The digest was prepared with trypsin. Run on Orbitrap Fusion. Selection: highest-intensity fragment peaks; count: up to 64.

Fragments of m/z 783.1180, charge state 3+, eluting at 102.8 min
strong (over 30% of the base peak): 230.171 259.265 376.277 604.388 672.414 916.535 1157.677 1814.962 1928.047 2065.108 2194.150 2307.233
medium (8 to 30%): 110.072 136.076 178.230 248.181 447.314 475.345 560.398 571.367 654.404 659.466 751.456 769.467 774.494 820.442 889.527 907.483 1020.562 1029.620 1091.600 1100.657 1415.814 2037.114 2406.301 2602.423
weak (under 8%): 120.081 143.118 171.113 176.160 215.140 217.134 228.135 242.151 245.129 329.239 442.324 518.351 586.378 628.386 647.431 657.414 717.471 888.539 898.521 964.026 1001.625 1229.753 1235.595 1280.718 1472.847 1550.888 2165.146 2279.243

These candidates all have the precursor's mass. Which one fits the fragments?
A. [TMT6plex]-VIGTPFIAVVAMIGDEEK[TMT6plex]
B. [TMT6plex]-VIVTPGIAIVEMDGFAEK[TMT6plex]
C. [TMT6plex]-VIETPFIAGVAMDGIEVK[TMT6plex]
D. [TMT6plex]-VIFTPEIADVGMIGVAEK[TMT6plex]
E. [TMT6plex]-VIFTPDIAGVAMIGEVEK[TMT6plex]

Best fit: C
The matched b and y ions number 3 for A, 3 for B, 17 for C, 6 for D and 4 for E.

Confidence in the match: very high
Assigned peaks:
376.277  y1
475.345  y2
604.388  y3
717.471  y4
774.494  y5
889.527  y6
1020.562  y7
1091.600  y8
329.239  b1
442.324  b2
571.367  b3
672.414  b4
769.467  b5
916.535  b6
1029.620  b7
1100.657  b8
1157.677  b9
586.378  y3-H2O
654.404  b4-H2O
751.456  b5-H2O
898.521  b6-H2O
888.539  a6
1001.625  a7
143.118  internal VA-CO
171.113  internal VA
217.134  internal PF-CO
228.135  internal AGV
242.151  internal IAG
245.129  internal PF
120.081  Imm-F
230.171  whole tag
Further peaks fit a co-eluting peptide: [TMT6plex]-EAIDTLK[TMT6plex]GEGPEDLHELVLTLGSQM[Oxidation]VVLAK[TMT6plex] [z=5] - y2 447.314, y3 560.398, y4 659.466, b7 1229.753, b9 1415.814, b10 1472.847